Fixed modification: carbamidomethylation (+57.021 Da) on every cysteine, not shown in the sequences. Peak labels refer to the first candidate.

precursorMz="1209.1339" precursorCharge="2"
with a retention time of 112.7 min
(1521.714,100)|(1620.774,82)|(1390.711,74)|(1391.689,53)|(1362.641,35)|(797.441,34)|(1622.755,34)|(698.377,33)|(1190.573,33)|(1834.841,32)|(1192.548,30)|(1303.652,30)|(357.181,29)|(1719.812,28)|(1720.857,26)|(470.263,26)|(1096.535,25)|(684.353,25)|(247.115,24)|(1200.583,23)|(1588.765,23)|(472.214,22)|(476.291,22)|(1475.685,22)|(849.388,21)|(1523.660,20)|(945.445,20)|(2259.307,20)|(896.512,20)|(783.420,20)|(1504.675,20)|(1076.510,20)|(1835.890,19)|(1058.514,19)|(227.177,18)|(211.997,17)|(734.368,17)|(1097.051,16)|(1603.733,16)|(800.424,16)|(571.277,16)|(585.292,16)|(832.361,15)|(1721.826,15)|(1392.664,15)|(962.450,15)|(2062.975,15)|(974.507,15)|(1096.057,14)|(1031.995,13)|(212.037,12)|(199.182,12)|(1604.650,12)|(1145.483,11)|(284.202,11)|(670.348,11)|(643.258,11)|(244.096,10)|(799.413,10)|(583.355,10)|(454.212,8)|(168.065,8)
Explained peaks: 1521.714 -> y13 | 1620.774 -> y14 | 797.441 -> b8 | 698.377 -> b7 | 1190.573 -> y10 | 1303.652 -> y11 | 470.263 -> b5 | 1200.583 -> precursor-NH3++ | 476.291 -> y4 | 849.388 -> y7 | 945.445 -> y8-NH3 | 896.512 -> b9 | 1504.675 -> y13-NH3 | 1076.510 -> y9 | 1058.514 -> y9-H2O | 227.177 -> b2 | 734.368 -> y6 | 1603.733 -> y14-NH3 | 832.361 -> y7-NH3 | 2062.975 -> y18 | 974.507 -> y17++ | 1031.995 -> y18++ | 199.182 -> a2 | 284.202 -> b3 | 583.355 -> b6
Top candidate: ILGADLDVVMSLNNLDEESNKK
Estimated probability: 99%
Modified residues: none
Formula: C102H173N27O38S
Intensity explained: 45%
Protein: NADPH--cytochrome P450 reductase (POR, P16435)
Protein's organism: Homo sapiens

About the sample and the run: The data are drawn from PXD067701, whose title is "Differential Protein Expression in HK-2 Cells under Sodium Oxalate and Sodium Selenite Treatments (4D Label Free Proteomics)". The sample derives from Homo sapiens. Peptides were produced with trypsin as the protease. Acquired on Q Exactive with HCD.